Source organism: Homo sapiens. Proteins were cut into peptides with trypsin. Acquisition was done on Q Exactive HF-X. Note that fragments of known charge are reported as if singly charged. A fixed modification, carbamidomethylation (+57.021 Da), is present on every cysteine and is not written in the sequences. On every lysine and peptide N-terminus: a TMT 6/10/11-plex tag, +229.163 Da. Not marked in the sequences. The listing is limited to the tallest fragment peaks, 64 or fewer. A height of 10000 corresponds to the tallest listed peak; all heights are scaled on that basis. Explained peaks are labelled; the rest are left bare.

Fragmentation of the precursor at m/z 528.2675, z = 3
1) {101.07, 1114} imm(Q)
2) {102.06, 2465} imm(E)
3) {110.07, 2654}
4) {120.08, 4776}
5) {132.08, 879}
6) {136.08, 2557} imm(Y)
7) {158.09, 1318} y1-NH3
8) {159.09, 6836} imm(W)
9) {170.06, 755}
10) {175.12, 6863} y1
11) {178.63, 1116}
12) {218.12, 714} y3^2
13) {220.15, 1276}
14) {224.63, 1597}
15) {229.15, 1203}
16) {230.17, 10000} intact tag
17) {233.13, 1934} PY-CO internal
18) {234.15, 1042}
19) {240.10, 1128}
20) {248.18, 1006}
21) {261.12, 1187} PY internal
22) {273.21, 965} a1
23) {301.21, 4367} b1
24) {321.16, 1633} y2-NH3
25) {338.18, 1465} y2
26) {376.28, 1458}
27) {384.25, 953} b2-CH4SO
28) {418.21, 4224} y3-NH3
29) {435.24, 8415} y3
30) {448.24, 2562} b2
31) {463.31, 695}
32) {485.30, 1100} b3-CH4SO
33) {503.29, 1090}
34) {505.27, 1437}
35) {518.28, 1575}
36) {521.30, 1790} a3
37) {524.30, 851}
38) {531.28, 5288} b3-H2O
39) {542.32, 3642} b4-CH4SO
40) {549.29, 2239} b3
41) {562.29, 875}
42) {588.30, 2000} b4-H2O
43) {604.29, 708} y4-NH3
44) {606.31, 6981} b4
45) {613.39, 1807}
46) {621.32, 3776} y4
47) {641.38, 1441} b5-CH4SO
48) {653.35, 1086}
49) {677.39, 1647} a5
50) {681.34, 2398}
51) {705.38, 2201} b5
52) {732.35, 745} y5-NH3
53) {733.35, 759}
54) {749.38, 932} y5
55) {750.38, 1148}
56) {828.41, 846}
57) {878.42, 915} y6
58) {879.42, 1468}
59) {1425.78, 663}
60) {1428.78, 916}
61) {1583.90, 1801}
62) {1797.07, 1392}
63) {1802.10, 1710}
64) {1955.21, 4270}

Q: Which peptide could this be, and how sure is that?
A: AM(ox)TGVEQWPYR
Reliability: 99%

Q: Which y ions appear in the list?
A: y1, y2, y3, y4, y5 and y6.

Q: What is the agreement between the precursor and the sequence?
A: Since the calculated m/z is 528.2677, the error works out to -0.4 ppm.

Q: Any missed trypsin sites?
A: Count: 0.

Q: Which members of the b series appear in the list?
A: b1, b2, b3, b4 and b5.